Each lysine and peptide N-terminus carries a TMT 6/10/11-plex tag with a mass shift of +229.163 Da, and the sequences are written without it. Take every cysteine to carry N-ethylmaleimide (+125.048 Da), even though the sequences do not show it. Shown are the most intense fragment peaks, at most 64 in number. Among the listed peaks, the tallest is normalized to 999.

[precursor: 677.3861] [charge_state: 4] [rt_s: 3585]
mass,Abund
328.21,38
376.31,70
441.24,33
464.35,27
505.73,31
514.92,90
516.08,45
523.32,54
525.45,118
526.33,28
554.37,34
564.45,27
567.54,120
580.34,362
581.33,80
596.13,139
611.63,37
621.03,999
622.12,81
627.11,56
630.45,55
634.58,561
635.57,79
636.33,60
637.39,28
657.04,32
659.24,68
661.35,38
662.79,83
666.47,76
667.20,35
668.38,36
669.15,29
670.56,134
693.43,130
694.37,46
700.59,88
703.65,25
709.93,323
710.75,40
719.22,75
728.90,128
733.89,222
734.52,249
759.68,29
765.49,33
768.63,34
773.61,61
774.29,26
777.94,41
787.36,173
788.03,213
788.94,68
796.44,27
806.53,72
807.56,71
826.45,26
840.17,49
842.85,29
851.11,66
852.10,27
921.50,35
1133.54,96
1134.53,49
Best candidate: DKGPATPDVPHPDDLIGFK
Posterior probability: 99%
Elemental formula: C115[13C]12H199N26[15N]3O35
Monoisotopic mass: 2705.4997 Da
Error: +5.8 ppm
Share of listed intensity explained: 64%
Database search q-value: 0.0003
Stretches of unproven order: D1-T6, P7-D8, P10-H11, P12-D13
Explained peaks: {"376.31": "y1+", "514.92": "b6++", "523.32": "y2+", "525.45": "b11+++", "567.54": "y8++", "580.34": "y3+", "581.33": "y3+ 13C", "596.13": "b13+++", "621.03": "b8++", "634.58": "b14+++", "670.56": "b9++", "693.43": "y4+", "694.37": "y4+ 13C", "709.93": "b16+++ or b10-H2O++", "728.90": "b17+++", "733.89": "y11++", "787.36": "b11++", "806.53": "y5+", "840.17": "y13++", "921.50": "y6+", "1133.54": "y8+", "1134.53": "y8+ 13C"}

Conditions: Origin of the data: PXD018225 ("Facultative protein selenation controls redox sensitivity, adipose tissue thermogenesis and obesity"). This one is from Mus musculus. The enzyme used for digestion was trypsin. MS instrument: LTQ Orbitrap Velos | fragmentation: CID. The fragment scans are low resolution (about ±0.5 m/z).